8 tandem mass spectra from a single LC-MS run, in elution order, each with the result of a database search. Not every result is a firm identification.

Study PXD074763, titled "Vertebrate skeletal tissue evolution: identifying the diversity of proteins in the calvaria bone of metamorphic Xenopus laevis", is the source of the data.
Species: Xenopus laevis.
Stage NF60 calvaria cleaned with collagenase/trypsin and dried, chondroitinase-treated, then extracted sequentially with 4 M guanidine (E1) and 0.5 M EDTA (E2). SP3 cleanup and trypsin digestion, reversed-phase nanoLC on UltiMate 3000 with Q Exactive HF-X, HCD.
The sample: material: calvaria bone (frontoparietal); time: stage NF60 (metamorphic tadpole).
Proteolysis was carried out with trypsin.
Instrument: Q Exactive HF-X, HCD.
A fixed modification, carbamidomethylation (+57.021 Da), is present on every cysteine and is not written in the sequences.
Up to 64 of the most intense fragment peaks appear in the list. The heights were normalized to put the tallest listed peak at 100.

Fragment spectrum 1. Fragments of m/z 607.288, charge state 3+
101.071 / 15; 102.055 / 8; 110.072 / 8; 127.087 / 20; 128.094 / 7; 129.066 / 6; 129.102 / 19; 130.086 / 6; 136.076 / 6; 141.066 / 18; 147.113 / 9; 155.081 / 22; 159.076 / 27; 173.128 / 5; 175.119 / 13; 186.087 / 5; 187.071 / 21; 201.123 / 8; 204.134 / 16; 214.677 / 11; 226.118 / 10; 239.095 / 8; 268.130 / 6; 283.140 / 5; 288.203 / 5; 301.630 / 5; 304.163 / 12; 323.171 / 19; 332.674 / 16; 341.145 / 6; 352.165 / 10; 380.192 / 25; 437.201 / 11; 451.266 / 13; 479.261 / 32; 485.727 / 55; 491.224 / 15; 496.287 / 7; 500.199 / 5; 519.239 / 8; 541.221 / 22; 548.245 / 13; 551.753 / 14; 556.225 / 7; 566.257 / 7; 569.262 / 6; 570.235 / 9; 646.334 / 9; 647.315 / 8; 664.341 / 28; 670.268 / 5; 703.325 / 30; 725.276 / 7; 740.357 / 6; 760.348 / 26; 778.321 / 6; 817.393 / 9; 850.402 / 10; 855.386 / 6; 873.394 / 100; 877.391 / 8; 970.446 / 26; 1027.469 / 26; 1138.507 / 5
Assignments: y9+ at 873.394; y10++ at 485.727; PGPAGV internal at 479.261; y7+ at 703.325; a2+ at 159.076; y11+ at 1027.469; y10+ at 970.446; y8+ at 760.348; PGPAG internal at 380.192; P[Oxidation]GPSGE internal at 541.221; PG internal at 155.081; b2+ at 187.071; PG-CO internal at 127.087; y1-H2O+ at 129.102; PGPA internal at 323.171; y2+ at 204.134; b6-H2O+ at 491.224; imm. Q at 101.071; b7-H2O+ at 548.245; y9++ at 437.201; GPA internal at 226.118; y7++ at 352.165; b10+ at 850.402; y1+ at 147.113; y18++ at 817.393; b8-H2O+ at 647.315; imm. E at 102.055; y5+ at 519.239; b7+ at 566.257; GPP[Oxidation] internal at 268.130; y1-NH3+ at 130.086; AG internal at 129.066; y16++ at 740.357; y9-H2O+ at 855.386; y12-H2O++ at 569.262; b4+ at 341.145; QGP internal at 283.140; QG internal at 186.087; y12-NH3+ at 1138.507; PSGEE internal at 500.199
ID: GEPGPAGVQGPP[Oxidation]GPSGEEGK, 0.75

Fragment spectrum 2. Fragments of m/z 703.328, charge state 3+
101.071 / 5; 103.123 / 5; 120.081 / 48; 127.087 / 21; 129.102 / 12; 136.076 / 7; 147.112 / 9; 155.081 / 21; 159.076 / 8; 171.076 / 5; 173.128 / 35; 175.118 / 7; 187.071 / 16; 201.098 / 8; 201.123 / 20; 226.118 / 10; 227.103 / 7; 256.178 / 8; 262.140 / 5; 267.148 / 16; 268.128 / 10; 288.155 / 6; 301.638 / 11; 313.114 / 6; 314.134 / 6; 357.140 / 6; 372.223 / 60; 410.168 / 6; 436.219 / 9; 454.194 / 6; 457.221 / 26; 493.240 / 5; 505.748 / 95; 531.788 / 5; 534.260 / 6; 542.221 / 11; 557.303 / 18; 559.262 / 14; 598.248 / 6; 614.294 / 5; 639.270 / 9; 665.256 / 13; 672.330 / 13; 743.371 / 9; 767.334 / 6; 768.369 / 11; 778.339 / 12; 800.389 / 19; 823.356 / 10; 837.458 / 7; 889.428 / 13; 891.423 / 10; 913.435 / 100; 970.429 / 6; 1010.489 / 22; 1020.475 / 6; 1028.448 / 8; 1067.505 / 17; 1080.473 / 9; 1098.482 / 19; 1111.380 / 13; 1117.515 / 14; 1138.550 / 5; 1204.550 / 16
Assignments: y10+ at 913.435; y11++ at 505.748; y4+ at 372.223; imm. F at 120.081; y10++ at 457.221; y11+ at 1010.489; GP-CO internal at 127.087; GP internal at 155.081; y2-NH3+ at 201.123; b13+ at 1098.482; y9+ at 800.389; y6+ at 557.303; y12+ at 1067.505; b2+ at 187.071; y20++ at 889.428; y7+ at 672.330; y1-H2O+ at 129.102; P[Oxidation]GADGQ internal at 542.221; GPP[Oxidation] internal at 268.128; QP internal at 226.118; b10+ at 823.356; b13-H2O+ at 1080.473; y1+ at 147.112; PP[Oxidation]GPA internal at 436.219; y8+ at 743.371; a2+ at 159.076; y12++ at 534.260; b4-H2O+ at 313.114; b11+ at 970.429; P[Oxidation]GAD internal at 357.140; PP[Oxidation]GAD internal at 454.194; b5-H2O+ at 410.168; b7+ at 598.248; imm. Q at 101.071; P[Oxidation]G internal at 171.076; PP[Oxidation]GPAG internal at 493.240; y13+ at 1138.550
ID: GESGPP[Oxidation]GPAGFAGPP[Oxidation]GADGQPGAK, 0.70

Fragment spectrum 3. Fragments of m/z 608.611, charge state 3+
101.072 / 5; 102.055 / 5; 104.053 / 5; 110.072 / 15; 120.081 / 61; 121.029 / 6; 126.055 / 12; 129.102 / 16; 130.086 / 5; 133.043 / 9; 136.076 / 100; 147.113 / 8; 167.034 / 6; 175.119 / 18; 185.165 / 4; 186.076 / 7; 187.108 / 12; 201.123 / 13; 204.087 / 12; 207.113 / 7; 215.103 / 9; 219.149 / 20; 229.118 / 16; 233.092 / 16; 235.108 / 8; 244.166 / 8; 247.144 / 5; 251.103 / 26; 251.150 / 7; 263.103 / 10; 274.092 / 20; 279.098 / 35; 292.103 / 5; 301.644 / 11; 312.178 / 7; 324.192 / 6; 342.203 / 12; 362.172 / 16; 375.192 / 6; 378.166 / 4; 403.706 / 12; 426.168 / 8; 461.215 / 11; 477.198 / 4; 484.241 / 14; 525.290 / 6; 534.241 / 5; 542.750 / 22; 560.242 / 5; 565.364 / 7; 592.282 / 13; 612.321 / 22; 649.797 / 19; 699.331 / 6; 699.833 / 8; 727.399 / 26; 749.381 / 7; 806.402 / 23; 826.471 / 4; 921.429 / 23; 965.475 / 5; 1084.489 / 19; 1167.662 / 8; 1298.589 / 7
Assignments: imm. Y at 136.076; imm. F at 120.081; b2+ at 279.098; a2+ at 251.103; y7+ at 806.402; y8+ at 921.429; y5+ at 612.321; y9++ at 542.750; FV-CO internal at 219.149; y9+ at 1084.489; y11++ at 649.797; y1+ at 175.119; DFV internal at 362.172; imm. H at 110.072; y10++ at 592.282; VD-CO internal at 187.108; y7++ at 403.706; y8++ at 461.215; DF internal at 263.103; VD internal at 215.103; DF-CO internal at 235.108; y12++ iso1 at 699.833; b3+ at 426.168; y6+ at 749.381; y11+ at 1298.589; y2+ at 312.178; y6++ at 375.192; y12++ at 699.331; y4+ at 525.290; y9-NH3++ at 534.241; FV internal at 247.144; DFVD internal at 477.198; DVY internal at 378.166
ID: YDFVDVYN[Deamidated]GHSNVHR via the M+1 peak, 0.90
Matched intensity: 66% | Cleavages seen: 12 of 14

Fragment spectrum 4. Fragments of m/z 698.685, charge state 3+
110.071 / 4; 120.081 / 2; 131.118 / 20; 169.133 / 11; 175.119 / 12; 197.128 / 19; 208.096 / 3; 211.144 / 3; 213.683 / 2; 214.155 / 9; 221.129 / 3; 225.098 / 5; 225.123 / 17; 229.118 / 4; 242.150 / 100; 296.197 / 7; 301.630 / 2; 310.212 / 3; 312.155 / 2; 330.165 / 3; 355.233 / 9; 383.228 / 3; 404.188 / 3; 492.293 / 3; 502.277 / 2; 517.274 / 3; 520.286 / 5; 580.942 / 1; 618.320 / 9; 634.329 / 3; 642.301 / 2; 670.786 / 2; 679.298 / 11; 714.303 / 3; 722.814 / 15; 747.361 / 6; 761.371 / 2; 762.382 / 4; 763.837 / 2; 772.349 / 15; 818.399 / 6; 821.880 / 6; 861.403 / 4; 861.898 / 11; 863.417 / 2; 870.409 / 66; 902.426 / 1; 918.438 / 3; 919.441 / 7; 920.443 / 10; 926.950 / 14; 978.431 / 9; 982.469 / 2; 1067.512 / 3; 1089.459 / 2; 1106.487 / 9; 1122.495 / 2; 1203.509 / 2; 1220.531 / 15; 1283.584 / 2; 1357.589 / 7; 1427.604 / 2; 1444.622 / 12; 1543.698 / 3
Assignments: b2+ at 242.150; y15++ at 870.409; PV internal at 197.128; b2-NH3+ at 225.123; y10+ at 1220.531; y12++ at 722.814; y13++ at 772.349; y16++ at 926.950; y12+ at 1444.622; y1+ at 175.119; PV-CO internal at 169.133; y11++ at 679.298; y15-NH3++ at 861.898; y9+ at 1106.487; a2+ at 214.155; y5+ at 618.320; y8+ at 978.431; b3+ at 355.233; y11+ at 1357.589; PVV internal at 296.197; y7+ at 818.399; y6+ at 747.361; y14++ at 821.880; PVVSH internal at 520.286; SH internal at 225.098; imm. H at 110.071; y15-H2O++ at 861.403; IP internal at 211.144; y3+ at 404.188; PVVSHN internal at 634.329; IPV internal at 310.212; y13+ at 1543.698; y4+ at 517.274; y12-NH3++ at 714.303; y16-NH3++ at 918.438; PVVS internal at 383.228; y13-NH3++ at 763.837; y9-NH3+ at 1089.459; y17-NH3++ at 982.469; y10-NH3+ at 1203.509; y11-NH3++ at 670.786; y12-NH3+ at 1427.604
ID: IQIPVVSHNQCAETLNDR, 0.99
Matched intensity: 85% | Cleavages seen: 15 of 17

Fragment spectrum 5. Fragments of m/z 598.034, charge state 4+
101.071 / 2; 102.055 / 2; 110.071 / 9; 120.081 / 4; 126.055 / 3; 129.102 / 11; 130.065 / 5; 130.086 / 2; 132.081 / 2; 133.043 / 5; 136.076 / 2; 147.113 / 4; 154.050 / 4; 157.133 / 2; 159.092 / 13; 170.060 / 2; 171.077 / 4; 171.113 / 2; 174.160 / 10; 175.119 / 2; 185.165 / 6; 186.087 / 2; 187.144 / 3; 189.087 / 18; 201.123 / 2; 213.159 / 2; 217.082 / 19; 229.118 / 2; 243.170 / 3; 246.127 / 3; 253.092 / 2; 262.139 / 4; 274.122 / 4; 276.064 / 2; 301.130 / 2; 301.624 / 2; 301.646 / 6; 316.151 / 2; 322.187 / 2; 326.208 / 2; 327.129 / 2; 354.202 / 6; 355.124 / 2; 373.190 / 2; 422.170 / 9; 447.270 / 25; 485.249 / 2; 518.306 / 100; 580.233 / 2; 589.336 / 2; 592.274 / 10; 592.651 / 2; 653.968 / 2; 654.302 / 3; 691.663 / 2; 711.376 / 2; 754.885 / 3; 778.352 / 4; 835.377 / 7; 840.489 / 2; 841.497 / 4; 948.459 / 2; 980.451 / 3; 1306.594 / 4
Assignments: b2+ at 217.082; a2+ at 189.087; imm. W at 159.092; y1-H2O+ at 129.102; y5+ at 592.274; y3+ at 422.170; imm. H at 110.071; y7+ at 835.377; imm. C(cam) at 133.043; y6+ at 778.352; y1+ at 147.113; y11+ at 1306.594; y2+ at 262.139; y16+++ iso1 at 654.302; y16++ at 980.451; y1-NH3+ at 130.086; imm. E at 102.055; y17+++ at 691.663; b3+ at 316.151; y8+ at 948.459; GWG internal at 301.130; VLC internal at 373.190; y16+++ at 653.968
ID: SEVLCLDHKPTCLGWGICDK via the M+1 peak, 0.99
Matched intensity: 37% | Cleavages seen: 11 of 19

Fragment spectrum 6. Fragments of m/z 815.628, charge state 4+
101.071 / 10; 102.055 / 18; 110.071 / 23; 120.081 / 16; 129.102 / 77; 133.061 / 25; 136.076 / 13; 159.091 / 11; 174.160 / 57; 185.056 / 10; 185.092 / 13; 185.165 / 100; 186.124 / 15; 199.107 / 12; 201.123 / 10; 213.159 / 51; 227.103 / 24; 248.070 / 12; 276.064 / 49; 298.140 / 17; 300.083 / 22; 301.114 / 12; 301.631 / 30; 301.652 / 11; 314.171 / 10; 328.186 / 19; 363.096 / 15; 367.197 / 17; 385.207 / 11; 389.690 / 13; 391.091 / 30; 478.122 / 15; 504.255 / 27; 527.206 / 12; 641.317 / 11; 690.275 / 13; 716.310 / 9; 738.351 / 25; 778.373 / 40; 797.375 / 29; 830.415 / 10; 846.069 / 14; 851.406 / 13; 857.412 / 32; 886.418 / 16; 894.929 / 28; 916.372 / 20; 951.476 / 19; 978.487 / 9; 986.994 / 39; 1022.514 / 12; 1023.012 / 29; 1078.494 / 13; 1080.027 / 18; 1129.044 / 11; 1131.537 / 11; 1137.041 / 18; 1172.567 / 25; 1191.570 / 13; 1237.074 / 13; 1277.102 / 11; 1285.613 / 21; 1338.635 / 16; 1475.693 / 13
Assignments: a2+ at 185.165; y1-H2O+ at 129.102; b2+ at 213.159; DC internal at 276.064; y6+ at 778.373; y17++ at 986.994; y23+++ at 857.412; DCD internal at 391.091; y18++ iso1 at 1023.012; y15++ at 894.929; y4+ at 504.255; y21++ at 1172.567; y12++ at 738.351; PE internal at 227.103; imm. H at 110.071; y23++ at 1285.613; b8+ at 916.372; b3+ at 328.186; y16++ at 951.476; imm. E at 102.055; y19++ at 1080.027; y20++ at 1137.041; PEA internal at 298.140; y3+ at 367.197; y24+++ at 886.418; y11+ at 1338.635; imm. F at 120.081; DCDS internal at 478.122; CDS internal at 363.096; imm. Y at 136.076; b6+ at 690.275; SP internal at 185.092; y9+ at 1078.494; y6++ at 389.690; y22++ at 1237.074; y12+ at 1475.693; y10+ at 1191.570; PEAND internal at 527.206; y18++ at 1022.514; AND internal at 301.114; DC-CO internal at 248.070; PE-CO internal at 199.107; y5+ at 641.317; AALE internal at 385.207; y23-NH3++ at 1277.102; ALE internal at 314.171; y14++ at 830.415; y17-NH3++ at 978.487
ID: IVDCDSPEANDAALEALHFINAN[Deamidated]HHHGYK, 0.70; IVDCDSPEANDAALEALHFIN[Deamidated]ANHHHGYK, 0.25
The fragments leave the site open.

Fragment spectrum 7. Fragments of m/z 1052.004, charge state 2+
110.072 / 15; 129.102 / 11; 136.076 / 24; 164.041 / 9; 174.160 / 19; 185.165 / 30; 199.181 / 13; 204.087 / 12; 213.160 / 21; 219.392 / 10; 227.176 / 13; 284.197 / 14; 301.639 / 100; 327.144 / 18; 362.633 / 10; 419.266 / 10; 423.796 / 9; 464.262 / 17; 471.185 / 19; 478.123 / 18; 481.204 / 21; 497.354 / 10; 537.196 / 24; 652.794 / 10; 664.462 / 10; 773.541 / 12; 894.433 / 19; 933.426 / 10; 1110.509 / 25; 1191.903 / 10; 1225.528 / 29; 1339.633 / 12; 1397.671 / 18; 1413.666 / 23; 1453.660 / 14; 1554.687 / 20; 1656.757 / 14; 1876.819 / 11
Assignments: y11+ at 1225.528; y10+ at 1110.509; imm. Y at 136.076; y14+ at 1554.687; y8+ at 894.433; y4+ at 464.262; b3+ at 284.197; b2+ at 227.176; a2+ at 199.181
ID: ILGYTTDLDSETVDDAFAR via the M+1 peak, 0.90
Matched intensity: 25% | Cleavages seen: 7 of 18

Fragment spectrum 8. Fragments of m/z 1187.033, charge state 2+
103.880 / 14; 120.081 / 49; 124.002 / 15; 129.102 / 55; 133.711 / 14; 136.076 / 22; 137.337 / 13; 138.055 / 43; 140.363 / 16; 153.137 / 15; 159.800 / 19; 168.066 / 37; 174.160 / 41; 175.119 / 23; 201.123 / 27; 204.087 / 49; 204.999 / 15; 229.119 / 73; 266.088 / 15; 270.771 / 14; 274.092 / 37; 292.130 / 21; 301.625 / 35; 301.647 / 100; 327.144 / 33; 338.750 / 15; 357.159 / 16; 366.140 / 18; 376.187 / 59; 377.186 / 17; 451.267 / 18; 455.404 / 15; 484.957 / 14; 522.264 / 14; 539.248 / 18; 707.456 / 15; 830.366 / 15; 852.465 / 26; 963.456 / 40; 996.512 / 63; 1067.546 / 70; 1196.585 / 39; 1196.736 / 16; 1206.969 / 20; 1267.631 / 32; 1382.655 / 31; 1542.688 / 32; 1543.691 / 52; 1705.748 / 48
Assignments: b2+ at 229.119; y11+ at 1067.546; y10+ at 996.512; b3+ at 376.187; y15+ iso1 at 1543.691; imm. F at 120.081; y16+ at 1705.748; y12+ at 1196.585; y13+ at 1267.631; y15+ at 1542.688; y14+ at 1382.655; a2+ at 201.123; y8+ at 852.465; y1+ at 175.119; imm. Y at 136.076; YQ internal at 292.130; y3+ at 451.267; b4+ at 539.248; b6+ at 830.366
ID: DLFYQYCDAEAGSSGSGIYIR via the M+1 peak, 0.99
Matched intensity: 48% | Cleavages seen: 13 of 20